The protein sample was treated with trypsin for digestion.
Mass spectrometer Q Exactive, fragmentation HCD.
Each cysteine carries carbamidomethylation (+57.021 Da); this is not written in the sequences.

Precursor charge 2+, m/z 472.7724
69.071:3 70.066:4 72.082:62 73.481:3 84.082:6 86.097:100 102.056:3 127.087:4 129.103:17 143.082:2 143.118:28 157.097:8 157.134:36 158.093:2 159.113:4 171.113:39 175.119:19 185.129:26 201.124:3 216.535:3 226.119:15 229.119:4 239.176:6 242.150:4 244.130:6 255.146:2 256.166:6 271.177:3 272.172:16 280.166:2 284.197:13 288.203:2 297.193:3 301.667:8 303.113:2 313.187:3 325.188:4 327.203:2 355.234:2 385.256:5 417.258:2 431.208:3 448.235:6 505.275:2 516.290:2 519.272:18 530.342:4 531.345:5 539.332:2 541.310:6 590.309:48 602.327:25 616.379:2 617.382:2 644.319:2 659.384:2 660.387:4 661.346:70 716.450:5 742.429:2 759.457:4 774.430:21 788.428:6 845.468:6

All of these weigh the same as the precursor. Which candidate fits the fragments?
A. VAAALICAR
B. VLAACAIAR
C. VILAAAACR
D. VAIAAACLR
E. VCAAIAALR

Candidate D. Series b and y, matched ions: 7 for A, 6 for B, 2 for C, 11 for D and 3 for E.

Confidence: 99%
Marked peaks: 72.08 imm(V), 86.10 imm(L/I), 143.08 AA internal, 143.12 a(2), 157.13 AI-CO internal, 158.09 y(1)-NH3, 171.11 b(2), 175.12 y(1), 185.13 AI internal, 256.17 AIA internal, 271.18 y(2)-NH3, 284.20 b(3), 288.20 y(2), 303.11 AAC internal, 327.20 AIAA internal, 355.23 b(4), 431.21 y(3)-NH3, 448.24 y(3), 519.27 y(4), 590.31 y(5), 644.32 y(6)-NH3, 661.35 y(6), 774.43 y(7), 845.47 y(8)